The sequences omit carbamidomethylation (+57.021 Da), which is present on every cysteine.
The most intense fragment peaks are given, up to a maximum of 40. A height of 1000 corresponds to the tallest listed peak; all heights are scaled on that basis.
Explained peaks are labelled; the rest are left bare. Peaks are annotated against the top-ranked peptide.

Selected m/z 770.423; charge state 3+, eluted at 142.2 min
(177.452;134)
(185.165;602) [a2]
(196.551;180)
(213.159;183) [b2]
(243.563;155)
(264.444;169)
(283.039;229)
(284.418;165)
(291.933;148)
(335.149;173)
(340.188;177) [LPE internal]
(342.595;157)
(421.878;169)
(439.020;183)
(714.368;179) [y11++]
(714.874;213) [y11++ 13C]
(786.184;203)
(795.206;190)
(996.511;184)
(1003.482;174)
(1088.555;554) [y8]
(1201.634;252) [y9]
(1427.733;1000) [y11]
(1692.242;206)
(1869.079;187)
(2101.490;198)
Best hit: LVGSAEVLLPELPWPREFEK, probability 0.60

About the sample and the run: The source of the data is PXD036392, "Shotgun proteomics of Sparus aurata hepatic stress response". Source organism: Sparus aurata. The sample: material: liver; trial: overcrowding; time: 54 days. Protein cleavage by trypsin. MS/MS acquired on Q Exactive.